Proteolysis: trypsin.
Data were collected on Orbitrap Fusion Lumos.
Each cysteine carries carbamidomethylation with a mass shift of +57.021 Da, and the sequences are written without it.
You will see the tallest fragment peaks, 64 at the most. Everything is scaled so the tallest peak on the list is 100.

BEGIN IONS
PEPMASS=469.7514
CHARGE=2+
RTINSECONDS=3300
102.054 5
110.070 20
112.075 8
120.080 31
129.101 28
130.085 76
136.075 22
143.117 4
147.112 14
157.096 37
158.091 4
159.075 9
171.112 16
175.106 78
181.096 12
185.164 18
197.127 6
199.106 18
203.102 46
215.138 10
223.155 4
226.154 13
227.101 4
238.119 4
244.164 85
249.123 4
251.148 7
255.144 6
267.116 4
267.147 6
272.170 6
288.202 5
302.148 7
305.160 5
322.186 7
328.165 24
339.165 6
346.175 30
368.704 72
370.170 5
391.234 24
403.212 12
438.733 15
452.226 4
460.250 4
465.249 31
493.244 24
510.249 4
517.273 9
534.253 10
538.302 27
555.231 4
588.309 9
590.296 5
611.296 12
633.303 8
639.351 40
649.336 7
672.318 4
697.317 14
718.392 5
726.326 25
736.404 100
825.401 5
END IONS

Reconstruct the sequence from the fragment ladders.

The precursor at m/z 469.7514 with charge 2+ has a neutral mass of 937.488 Da.

The y-ion series, read from the C-terminus, with a start of 19.018 (water plus a proton):
y1 147.112: +128.094 = K
y2 244.164: +97.052 = P
y3 391.234: +147.070 = F
y4 538.302: +147.068 = F
y5 639.351: +101.049 = T
y6 736.404: +97.053 = P
From the final y ion to the whole peptide (MH+): 202.09 = a mass that would fit A + M, or T + T

What the steps support is <gap 202.09>PTFFPK; they leave the rest open.

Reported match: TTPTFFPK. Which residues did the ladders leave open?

202.09: TT, 202.095 by calculation
Peptide mass: 937.491 Da (calculated).

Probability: 0.99
Marked peaks:
  736.404 y6
  244.164 y2
  175.106 a2
  130.085 y1-17
  368.704 y6^2
  203.102 b2
  639.351 y5
  120.080 imm F
  346.175 int PTF
  129.101 y1-18
  538.302 y4
  391.234 y3
  328.165 int PTF-18
  493.244 int PTFF
  199.106 int TP
  171.112 int TP-28
  147.112 y1
  226.154 y2-18
  181.096 int TP-18
  718.392 y6-18
  590.296 int PTFFP
  249.123 int TF